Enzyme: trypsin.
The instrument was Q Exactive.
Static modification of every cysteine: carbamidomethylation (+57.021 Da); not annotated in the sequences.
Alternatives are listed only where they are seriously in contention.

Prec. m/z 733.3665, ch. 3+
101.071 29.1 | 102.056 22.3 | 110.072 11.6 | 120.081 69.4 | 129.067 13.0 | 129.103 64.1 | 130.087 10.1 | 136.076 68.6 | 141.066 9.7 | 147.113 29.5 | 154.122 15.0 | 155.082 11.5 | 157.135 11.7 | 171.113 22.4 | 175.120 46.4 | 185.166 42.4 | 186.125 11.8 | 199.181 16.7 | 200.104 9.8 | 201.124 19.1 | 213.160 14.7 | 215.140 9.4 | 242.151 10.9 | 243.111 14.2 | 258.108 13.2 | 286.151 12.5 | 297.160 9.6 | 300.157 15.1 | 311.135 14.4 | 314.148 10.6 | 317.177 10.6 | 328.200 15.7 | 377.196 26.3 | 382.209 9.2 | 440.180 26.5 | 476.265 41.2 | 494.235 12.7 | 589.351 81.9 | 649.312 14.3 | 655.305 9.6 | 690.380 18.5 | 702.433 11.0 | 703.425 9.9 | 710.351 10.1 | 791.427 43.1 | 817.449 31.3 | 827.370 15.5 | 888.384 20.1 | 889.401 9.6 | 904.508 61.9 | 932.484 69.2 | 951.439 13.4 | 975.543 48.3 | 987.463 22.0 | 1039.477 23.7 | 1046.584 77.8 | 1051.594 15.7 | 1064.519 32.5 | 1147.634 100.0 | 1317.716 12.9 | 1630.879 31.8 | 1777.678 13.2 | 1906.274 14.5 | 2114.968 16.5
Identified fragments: y1 = 175.120, y3 = 377.196, y4 = 476.265, y5 = 589.351, y6 = 702.433, y7 = 817.449, y8 = 932.484, b5 = 649.312, b8 = 1039.477, imm(E) = 102.056, imm(F) = 120.081, imm(Y) = 136.076
Candidate: KIEYDFENNIDDIIVMAR
Reliability: confident
Modified residues: none
Elemental formula: C97H152N24O32S
Calculated monoisotopic mass: 2197.0725 Da
Precursor mass error: +2.3 ppm
Matched intensity: 31%
From protein: RNA polymerase sigma factor RpoD (rpoD, A0A0B7GRD2)
Neutral mass: 2197.078 Da
Residues whose order the peaks leave open: K1-D5, F6-N8, N9-I10, M16-A17
Apparently also in the isolation window: EAQELTTDVVVIGAGGAGLTAAITAASEGKK/4 at m/z 732.90, with y1 = 147.113, y7 = 690.380, y8 = 791.427, y9 = 904.508, y10 = 975.543, b9 = 987.463, y11 = 1046.584, y12 = 1147.634, y19 = 1630.879